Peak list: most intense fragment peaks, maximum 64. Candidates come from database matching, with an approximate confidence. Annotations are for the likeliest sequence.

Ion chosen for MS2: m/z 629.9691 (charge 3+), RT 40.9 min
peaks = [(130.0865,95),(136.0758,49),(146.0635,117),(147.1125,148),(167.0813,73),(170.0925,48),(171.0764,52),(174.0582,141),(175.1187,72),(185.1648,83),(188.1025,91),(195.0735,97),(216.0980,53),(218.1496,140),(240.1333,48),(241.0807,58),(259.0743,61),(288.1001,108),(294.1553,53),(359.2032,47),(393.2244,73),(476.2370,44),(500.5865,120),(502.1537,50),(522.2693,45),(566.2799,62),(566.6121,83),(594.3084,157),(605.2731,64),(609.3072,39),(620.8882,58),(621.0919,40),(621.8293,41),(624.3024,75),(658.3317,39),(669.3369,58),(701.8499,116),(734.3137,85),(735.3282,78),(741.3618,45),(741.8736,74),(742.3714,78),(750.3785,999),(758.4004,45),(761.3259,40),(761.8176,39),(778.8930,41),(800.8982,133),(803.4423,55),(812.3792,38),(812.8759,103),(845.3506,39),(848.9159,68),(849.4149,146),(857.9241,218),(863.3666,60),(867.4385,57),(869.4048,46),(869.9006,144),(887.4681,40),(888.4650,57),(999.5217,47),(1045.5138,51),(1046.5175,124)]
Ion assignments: y12²⁺ = 750.3785; y14²⁺ = 857.9241; y9²⁺ = 594.3084; y14-NH3²⁺ = 849.4149; b1 = 174.0582; y13²⁺ = 800.8982; y12³⁺ = 500.5865; a1 = 146.0635; y11²⁺ = 701.8499; b2 = 288.1001; internal-NT-CO = 188.1025; y12-NH3²⁺ M+1 = 742.3714; precursor-NH3³⁺ = 624.3024; y12-NH3²⁺ = 741.8736; y1 = 175.1187; y14-H2O²⁺ = 848.9159; y5 = 669.3369; internal-NT = 216.0980; immonium Y = 136.0758; y3 = 359.2032; y4 = 522.2693; y12-H2O²⁺ = 741.3618; y10²⁺ = 658.3317
Proposed peptides:
  (+42.01)-MNTPSQPRQHFYPSR - firm, 99%
PTMs: acetylation on the N-terminus
Molecular formula: C82H122N26O24S
Order taken from the database: P7-H10, P13-S14

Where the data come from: The analysed material came from Mus musculus. NP40 lysis; anti-ARAF immunoprecipitation with protein-A magnetic beads; on-bead trypsin/LysC digestion; C18 StageTip desalting; nanoLC on a 50 cm C18 column; Q Exactive HF-X, data-dependent top-20 HCD, label-free. Conditions of this sample: strain: NRAS-mutated mouse melanoma cells; material: cultured melanoma cells; medium: HAM F-12 with 10% fetal bovine serum; extract: anti-ARAF immunoprecipitation, on-bead tryptic digest. The proteins were cleaved with trypsin. For these measurements the instrument was Q Exactive HF-X and fragmentation was done by HCD.